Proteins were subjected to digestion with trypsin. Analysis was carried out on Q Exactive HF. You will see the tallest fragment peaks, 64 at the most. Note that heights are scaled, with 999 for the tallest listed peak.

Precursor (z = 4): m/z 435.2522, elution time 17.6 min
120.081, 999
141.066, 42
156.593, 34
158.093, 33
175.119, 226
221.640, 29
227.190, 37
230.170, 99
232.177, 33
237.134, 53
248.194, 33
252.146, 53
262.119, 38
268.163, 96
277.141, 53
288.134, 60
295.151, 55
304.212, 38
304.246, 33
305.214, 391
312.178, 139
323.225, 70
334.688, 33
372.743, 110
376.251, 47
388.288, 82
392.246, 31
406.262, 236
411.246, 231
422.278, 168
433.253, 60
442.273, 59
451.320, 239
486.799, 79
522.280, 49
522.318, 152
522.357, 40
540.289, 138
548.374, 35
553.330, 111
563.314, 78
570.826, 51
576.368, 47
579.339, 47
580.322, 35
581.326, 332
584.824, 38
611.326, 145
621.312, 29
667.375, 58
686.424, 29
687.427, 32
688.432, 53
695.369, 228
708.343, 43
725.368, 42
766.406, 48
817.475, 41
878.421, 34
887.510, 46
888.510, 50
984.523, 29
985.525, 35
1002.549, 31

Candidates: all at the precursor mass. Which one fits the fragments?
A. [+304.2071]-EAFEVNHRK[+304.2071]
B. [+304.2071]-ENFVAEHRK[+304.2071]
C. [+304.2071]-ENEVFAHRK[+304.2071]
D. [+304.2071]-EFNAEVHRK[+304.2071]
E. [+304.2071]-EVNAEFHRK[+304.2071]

Answer: D, [+304.2071]-EFNAEVHRK[+304.2071]. For the b and y ions, the match counts are 3 for A, 5 for B, 3 for C, 10 for D and 3 for E.

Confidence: high, 99%
Labelled peaks: 120.08: imm F; 237.13: VH internal; 262.12: FN internal; 304.21: y2++; 305.21: intact tag; 372.74: y3++; 406.26: a1; 422.28: y4++; 451.32: y1; 486.80: y5++; 522.28: EVHR internal; 522.32: y6++; 553.33: a2; 563.31: b2-H2O; 570.83: y7-NH3++; 579.34: y7++; 581.33: b2; 667.38: a3; 695.37: b3; 766.41: b4; 878.42: b5-NH3